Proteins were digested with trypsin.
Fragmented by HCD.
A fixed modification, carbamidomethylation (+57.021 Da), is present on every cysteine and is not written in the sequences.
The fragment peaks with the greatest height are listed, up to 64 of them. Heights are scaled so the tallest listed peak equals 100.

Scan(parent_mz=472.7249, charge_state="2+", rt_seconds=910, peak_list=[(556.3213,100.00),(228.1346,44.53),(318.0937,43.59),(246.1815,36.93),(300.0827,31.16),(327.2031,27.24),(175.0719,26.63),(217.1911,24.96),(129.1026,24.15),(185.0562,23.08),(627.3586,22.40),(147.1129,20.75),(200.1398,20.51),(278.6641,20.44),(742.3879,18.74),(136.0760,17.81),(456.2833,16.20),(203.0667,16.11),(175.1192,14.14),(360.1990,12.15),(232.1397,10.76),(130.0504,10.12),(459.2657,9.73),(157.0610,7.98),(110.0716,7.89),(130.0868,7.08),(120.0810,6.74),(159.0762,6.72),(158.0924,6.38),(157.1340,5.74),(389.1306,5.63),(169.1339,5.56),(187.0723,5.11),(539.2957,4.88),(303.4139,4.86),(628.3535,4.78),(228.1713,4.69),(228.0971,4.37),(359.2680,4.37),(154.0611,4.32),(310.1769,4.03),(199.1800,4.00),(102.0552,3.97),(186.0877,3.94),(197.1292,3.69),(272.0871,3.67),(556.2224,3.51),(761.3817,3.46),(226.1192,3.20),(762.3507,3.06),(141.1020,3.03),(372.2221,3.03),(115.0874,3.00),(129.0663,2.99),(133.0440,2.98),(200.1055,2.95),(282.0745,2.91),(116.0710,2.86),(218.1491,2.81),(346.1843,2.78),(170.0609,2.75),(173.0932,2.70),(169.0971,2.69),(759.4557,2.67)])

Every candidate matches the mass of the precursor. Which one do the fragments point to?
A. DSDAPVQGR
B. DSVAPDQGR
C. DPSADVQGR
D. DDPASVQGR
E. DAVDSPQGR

Option A: DSDAPVQGR. The b and y ions that match come to 11 for A, 5 for B, 4 for C, 4 for D and 4 for E.

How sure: confident, 99%
Assignments: 141.1020 (int. AP-CO); 158.0924 (y1-NH3+); 159.0762 (int. DA-CO); 169.0971 (int. AP); 169.1339 (int. PV-CO); 175.0719 (a2+); 175.1192 (y1+); 185.0562 (b2-H2O+); 186.0877 (int. QG); 187.0723 (int. DA); 197.1292 (int. PV); 200.1398 (int. VQ-CO); 203.0667 (b2+); 228.1346 (int. VQ); 232.1397 (y2+); 278.6641 (y5++); 300.0827 (b3-H2O+); 318.0937 (b3+); 360.1990 (y3+); 389.1306 (b4+); 459.2657 (y4+); 539.2957 (y5-NH3+); 556.3213 (y5+); 627.3586 (y6+); 742.3879 (y7+)